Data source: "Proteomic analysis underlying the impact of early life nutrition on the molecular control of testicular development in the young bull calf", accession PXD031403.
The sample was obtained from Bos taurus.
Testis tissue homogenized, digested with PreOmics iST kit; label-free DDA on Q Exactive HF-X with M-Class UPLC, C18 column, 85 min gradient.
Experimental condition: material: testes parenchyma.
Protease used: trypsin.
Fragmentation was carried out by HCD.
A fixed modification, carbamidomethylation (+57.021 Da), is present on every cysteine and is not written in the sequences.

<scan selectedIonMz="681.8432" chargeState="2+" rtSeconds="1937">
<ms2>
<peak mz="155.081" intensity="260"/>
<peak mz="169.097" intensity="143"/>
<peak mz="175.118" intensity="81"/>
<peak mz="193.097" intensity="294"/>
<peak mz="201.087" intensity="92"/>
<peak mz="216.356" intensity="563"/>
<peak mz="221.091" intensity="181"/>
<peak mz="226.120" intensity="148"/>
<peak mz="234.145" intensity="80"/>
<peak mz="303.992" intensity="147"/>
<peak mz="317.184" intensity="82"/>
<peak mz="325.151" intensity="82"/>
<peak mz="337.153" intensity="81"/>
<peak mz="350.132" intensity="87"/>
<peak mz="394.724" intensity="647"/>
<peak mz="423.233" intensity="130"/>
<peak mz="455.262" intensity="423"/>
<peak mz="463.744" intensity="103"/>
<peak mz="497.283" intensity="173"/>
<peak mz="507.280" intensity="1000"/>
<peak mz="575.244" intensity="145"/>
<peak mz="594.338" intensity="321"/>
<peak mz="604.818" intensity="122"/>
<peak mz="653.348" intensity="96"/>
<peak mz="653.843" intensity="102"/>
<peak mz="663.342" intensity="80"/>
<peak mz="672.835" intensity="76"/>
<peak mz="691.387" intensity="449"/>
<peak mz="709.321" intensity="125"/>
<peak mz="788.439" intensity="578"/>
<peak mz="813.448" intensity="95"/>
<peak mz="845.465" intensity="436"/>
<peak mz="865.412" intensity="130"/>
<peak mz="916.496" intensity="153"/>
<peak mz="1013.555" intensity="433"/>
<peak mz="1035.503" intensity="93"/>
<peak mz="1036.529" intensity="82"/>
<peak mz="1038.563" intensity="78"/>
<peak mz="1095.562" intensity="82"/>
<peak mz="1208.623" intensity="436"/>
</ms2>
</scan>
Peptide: GYEPAGPPPPPQR
Estimated probability: 99%
Not ruled out: none
Modified residues: none
Theoretical neutral mass: 1361.6728 Da
Precursor mass error: -0.7 ppm
Intensity explained: 64%
Protein: Afadin (AFDN, A0A3Q1M9W3)
Observed mass: 1361.672 Da
Peak assignments:
155.08: internal GP
169.10: internal PA
175.12: y1
193.10: a2
221.09: b2
226.12: internal PQ
350.13: b3
394.72: y7++
423.23: y8++
497.28: y4
507.28: y10++
575.24: b6
594.34: y5
672.84: precursor-H2O++
691.39: y6
788.44: y7
845.47: y8
916.50: y9
1013.56: y10